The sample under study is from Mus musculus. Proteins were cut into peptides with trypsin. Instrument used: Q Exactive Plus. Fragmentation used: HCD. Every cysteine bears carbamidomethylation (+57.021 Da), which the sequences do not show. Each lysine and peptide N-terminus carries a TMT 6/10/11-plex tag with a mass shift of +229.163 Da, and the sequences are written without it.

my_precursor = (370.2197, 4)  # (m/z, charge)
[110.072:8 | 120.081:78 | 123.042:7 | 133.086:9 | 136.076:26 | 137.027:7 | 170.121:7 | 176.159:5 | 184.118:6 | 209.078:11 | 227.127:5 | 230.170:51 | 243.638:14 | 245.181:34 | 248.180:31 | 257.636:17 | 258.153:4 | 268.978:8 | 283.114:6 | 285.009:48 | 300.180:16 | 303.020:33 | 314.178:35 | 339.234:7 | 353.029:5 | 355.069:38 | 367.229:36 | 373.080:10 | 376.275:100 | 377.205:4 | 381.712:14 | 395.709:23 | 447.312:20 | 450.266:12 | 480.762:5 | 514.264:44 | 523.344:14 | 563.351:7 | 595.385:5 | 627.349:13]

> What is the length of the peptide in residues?
Length: 9 residues.

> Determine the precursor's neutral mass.
1476.850 Da; that is (m/z − 1.00728) times 4.

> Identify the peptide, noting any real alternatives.
#1 M[Oxidation]HLYLGAAK | 0.99

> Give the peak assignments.
immonium H (110.07), immonium Y (136.08), intact tag (230.17), b2²⁺ (257.64), b3²⁺ (314.18), y1 (376.28), b1 (377.21), b4²⁺ (395.71), y2 (447.31), b2-CH4SO (450.27), b6²⁺ (480.76), b2 (514.26), b3-CH4SO (563.35), b3 (627.35)

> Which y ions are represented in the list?
y1 and y2.

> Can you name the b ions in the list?
b1, b2, b3, b4 and b6.